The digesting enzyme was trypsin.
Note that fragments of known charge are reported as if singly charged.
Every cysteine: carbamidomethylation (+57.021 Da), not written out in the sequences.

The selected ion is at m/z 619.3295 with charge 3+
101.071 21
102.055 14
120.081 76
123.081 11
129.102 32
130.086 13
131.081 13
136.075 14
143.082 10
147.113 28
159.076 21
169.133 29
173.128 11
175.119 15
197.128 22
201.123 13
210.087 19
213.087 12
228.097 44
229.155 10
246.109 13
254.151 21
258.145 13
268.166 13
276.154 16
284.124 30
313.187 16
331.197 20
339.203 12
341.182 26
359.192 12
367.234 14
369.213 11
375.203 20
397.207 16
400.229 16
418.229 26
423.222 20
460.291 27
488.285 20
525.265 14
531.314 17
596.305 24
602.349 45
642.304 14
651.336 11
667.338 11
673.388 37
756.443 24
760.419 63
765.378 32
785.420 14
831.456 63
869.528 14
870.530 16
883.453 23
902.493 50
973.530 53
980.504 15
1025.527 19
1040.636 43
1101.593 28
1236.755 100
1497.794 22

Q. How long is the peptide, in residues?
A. 20 residues long.

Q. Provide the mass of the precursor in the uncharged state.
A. Mass (neutral) 1854.967 Da, computed as (m/z − 1.00728) × 3.

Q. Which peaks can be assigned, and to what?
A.
- immonium Q, 101.071
- immonium E, 102.055
- y1-H2O+, 129.102
- y1-NH3+, 130.086
- a2+, 131.081
- int(AA), 143.082
- y1+, 147.113
- b2+, 159.076
- int(SL-CO), 173.128
- int(SL), 201.123
- int(PD), 213.087
- b3-H2O+, 228.097
- b3+, 246.109
- y2-H2O+, 258.145
- y2+, 276.154
- int(PDA), 284.124
- int(AIQ), 313.187
- a4+, 331.197
- b4-H2O+, 341.182
- b4+, 359.192
- int(LPDA), 397.207
- y4+, 418.229
- int(PDAIQ), 525.265
- y5+, 531.314
- int(PDAIQA), 596.305
- y6+, 602.349
- b7+, 642.304
- y7+, 673.388
- y8+, 760.419
- y9+, 831.456
- b9+, 883.453
- y10+, 902.493
- y11+, 973.530
- b11+, 1025.527
- y12+, 1101.593
- y16+, 1497.794

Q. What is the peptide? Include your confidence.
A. ASSLPDAIQAAASAAIAAEK - secure

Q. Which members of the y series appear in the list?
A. y1, y2, y4, y5, y6, y7, y8, y9, y10, y11, y12 and y16.